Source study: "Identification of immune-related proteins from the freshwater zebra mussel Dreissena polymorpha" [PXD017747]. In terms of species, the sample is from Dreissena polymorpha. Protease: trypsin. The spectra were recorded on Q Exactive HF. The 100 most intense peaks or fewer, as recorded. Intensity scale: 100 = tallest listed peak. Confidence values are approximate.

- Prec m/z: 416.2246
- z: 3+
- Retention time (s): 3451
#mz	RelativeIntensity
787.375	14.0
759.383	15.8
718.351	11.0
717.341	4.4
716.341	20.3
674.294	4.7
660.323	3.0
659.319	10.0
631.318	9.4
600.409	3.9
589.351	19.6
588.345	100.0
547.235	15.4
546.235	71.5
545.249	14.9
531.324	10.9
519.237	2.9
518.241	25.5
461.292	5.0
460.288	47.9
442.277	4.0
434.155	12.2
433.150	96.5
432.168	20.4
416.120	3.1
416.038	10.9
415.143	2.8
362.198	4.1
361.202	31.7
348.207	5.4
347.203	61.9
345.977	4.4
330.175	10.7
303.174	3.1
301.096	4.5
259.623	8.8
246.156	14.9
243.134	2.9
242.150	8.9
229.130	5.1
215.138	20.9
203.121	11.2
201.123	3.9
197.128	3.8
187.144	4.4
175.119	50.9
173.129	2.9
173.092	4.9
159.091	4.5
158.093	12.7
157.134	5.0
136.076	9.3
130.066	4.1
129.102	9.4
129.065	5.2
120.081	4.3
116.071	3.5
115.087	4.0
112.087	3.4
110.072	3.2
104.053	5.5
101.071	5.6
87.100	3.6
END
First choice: C(+57.02)R(+0.98)DIIGALTAR
P(correct): 0.80
Measured neutral mass: 1245.652 Da
Assigned peaks:
mz,ion
588.35,y6
433.15,b3
546.24,b4
347.20,y3
175.12,y1
460.29,y4
518.24,a4
215.14,internal LT
716.34,b6
589.35,y6+i
759.38,a7
547.24,b4+i
246.16,y2
787.38,b7
158.09,y1-NH3
434.16,b3+i
531.32,y5
330.18,y3-NH3
659.32,b5
242.15,internal IGA
101.07,internal GA-CO
348.21,y3+i
129.07,internal GA
229.13,y2-NH3
461.29,y4+i
173.09,internal TA
301.10,b2-NH3
717.34,b6+i
187.14,internal LT-CO
442.28,y4-H2O
197.13,internal LT-H2O
112.09,Imm-R-NH3
660.32,b5+i